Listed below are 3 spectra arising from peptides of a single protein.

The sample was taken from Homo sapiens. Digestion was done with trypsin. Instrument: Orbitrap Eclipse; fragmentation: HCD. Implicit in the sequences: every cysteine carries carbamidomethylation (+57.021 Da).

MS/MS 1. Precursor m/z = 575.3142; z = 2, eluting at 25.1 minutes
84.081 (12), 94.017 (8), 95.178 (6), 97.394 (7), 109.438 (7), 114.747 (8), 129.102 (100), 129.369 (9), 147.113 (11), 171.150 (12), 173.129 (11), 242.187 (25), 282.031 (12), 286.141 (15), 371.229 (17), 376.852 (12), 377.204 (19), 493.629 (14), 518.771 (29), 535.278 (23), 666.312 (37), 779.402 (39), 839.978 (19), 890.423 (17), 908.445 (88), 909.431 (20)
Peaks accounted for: y1-H2O at 129.102; y8 at 908.445; y7 at 779.402; y6 at 666.312; y9^2+ at 518.771; b2 at 242.187; y5 at 535.278; y3 at 377.204; b3 at 371.229; y8-H2O at 890.423; imm(K-NH3) at 84.081; y1 at 147.113
Proposed sequence: LKELMSATEK
How sure: secure, 99%
Alternative assignments: none

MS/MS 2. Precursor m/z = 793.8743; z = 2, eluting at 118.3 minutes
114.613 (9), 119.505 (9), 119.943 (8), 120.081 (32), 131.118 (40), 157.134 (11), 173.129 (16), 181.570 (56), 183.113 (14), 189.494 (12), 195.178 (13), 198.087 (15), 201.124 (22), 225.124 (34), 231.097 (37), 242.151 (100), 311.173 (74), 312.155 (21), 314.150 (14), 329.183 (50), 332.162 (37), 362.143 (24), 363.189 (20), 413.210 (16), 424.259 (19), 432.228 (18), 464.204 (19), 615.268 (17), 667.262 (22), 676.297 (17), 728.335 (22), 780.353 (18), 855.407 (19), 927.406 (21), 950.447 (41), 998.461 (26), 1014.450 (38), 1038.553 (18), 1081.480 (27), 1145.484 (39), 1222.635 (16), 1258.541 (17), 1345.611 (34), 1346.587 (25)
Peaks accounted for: b2 at 242.151; b3-H2O at 311.173; b3 at 329.183; y8-CH4SO at 950.447; y9 at 1145.484; y8 at 1014.450; SIM internal at 332.162; b2-NH3 at 225.124; y11 at 1345.611; imm(F) at 120.081; y12-H2O^2+ at 728.335; SI internal at 201.124; y5 at 667.262; b3-NH3 at 312.155; y7 at 927.406; y7^2+ at 464.204; b4-H2O at 424.259; y6 at 780.353; SI-CO internal at 173.129; SI-H2O internal at 183.113
Proposed sequence: LQSIMSFLDEM(ox)EK
How sure: secure, 99%
Alternative assignments: none

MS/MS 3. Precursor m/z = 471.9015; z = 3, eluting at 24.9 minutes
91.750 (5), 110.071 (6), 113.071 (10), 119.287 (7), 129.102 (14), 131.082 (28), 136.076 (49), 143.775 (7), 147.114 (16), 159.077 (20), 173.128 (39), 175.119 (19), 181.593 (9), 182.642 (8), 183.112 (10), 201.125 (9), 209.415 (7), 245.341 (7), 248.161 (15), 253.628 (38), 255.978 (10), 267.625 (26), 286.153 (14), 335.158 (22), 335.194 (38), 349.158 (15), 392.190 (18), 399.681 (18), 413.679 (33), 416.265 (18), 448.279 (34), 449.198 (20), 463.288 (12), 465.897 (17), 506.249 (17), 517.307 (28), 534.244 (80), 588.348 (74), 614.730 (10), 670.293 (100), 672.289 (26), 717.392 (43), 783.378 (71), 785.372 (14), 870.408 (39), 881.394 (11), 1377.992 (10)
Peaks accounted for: b4 at 534.244; y5 at 588.348; imm(Y) at 136.076; y6 at 717.392; b6^2+ at 413.679; y4 at 517.307; b4^2+ at 267.625; b7^2+ at 449.198; y1 at 175.119; y3 at 416.265; precursor-H2O^3+ at 465.897; a4 at 506.249; b5^2+ at 349.158; y2-NH3 at 286.153; imm(H) at 110.071
Proposed sequence: (pyro)-QREHYEATIQR
How sure: secure, 99%
Alternative assignments: none

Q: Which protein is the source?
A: Centrosomal protein of 131 kDa (CEP131, Q9UPN4).

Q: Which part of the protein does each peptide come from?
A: LQSIMSFLDEMEK (529-541), QREHYEATIQR (619-629), LKELMSATEK (680-689).

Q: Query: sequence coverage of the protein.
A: They cover 34 of 1083 residues (3%).